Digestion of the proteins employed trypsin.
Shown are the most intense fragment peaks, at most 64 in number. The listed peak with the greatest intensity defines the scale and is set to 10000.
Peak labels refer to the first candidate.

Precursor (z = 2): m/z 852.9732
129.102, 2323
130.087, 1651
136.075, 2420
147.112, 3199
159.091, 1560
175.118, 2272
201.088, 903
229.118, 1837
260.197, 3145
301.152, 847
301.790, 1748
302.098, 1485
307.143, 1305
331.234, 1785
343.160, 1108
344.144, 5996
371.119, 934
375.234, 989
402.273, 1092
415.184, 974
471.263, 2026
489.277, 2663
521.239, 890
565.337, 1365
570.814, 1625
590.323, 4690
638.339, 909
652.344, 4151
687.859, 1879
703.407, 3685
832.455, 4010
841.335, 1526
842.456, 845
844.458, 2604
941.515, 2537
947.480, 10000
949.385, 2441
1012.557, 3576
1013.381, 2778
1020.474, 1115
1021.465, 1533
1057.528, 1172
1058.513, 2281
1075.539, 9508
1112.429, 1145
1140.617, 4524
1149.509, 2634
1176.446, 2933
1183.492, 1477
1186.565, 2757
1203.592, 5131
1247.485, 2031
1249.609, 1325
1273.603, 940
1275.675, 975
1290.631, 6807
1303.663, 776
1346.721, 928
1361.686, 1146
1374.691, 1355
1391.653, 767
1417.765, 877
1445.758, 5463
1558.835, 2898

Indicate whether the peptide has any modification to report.
No, nothing to report.

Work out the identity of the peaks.
147.112  y1
260.197  y2
331.234  y3
402.273  y4
565.337  y5
489.277  y9(2+)
842.456  b9
941.515  b10
471.263  b10(2+)
1012.557  b11
1140.617  b12
570.814  b12(2+)
1303.663  b13
652.344  b13(2+)
687.859  b14(2+)
1445.758  b15
1558.835  b16
129.102  y1-H2O
130.087  y1-NH3
1417.765  a15
844.458  p-NH3(2+)
136.075  immonium Y

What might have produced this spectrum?
RVALSGSGNVAQYAALK, probability 0.99
Looks chimeric with: IDDASQQDELTNSIR, 2+, precursor 852.91. Ions: y1 175.118, b2 229.118, b3 344.144, y3 375.234, b4 415.184, y7 832.455, y8 947.480, y9 1075.539, y11 1290.631